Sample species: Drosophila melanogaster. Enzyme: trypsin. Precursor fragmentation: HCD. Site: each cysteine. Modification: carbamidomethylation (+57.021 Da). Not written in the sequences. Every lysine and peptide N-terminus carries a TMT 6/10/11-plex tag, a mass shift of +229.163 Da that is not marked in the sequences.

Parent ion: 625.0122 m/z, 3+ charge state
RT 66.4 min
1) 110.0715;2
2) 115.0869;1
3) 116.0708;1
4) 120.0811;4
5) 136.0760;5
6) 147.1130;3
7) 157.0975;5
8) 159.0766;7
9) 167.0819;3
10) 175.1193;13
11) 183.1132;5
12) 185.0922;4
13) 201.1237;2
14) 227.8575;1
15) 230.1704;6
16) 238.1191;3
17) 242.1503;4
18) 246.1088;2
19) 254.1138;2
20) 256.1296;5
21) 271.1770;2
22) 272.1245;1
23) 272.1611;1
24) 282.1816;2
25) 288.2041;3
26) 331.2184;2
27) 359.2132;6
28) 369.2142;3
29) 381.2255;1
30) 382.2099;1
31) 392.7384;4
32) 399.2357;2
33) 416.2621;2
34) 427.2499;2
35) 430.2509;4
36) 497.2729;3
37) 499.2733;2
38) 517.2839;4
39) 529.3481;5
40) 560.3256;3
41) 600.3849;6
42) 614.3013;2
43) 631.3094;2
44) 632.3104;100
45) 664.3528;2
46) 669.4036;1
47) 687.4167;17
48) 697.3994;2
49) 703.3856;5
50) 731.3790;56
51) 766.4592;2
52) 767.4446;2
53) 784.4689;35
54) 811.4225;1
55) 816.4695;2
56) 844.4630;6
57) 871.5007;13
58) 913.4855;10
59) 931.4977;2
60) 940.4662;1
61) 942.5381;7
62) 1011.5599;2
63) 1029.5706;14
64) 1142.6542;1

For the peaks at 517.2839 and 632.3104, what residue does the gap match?
A difference of 115.0265 is observed; it matches aspartate (D), residue mass 115.0269.

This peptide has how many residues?
16 amino acid residues.

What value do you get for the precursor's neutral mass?
1872.015 Da = 3 × (m/z − 1.00728).

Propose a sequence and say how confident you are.
EASDVISASPSALQLR
Assignment confidence: 99%

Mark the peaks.
157.10 = internal-SP-CO; 159.08 = internal-AS; 167.08 = internal-SP-H2O; 175.12 = y(1); 183.11 = internal-IS-H2O; 185.09 = internal-SP; 201.12 = internal-IS; 230.17 = tag ion; 238.12 = internal-ASP-H2O; 242.15 = internal-LQ; 246.11 = internal-SAS; 254.11 = internal-SPS-H2O; 256.13 = internal-ASP; 271.18 = y(2)-NH3; 272.12 = internal-SPS; 272.16 = internal-ISA; 288.20 = y(2); 331.22 = a(1); 359.21 = b(1); 369.21 = internal-PSAL; 392.74 = y(7)^2; 399.24 = y(3)-NH3; 416.26 = y(3); 427.25 = y(8)-H2O^2; 430.25 = b(2); 497.27 = internal-PSALQ; 499.27 = b(3)-H2O; 517.28 = b(3); 529.35 = y(4); 600.38 = y(5); 614.30 = b(4)-H2O; 632.31 = b(4); 669.40 = y(6)-H2O; 687.42 = y(6); 703.39 = a(5); 731.38 = b(5); 766.46 = y(7)-H2O; 767.44 = y(7)-NH3; 784.47 = y(7); 816.47 = a(6); 844.46 = b(6); 871.50 = y(8); 913.49 = b(7)-H2O; 931.50 = b(7); 942.54 = y(9); 1011.56 = y(10)-H2O; 1029.57 = y(10); 1142.65 = y(11)

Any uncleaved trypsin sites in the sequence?
No missed cleavages.

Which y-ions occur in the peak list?
y1, y2, y3, y4, y5, y6, y7, y8, y9, y10 and y11.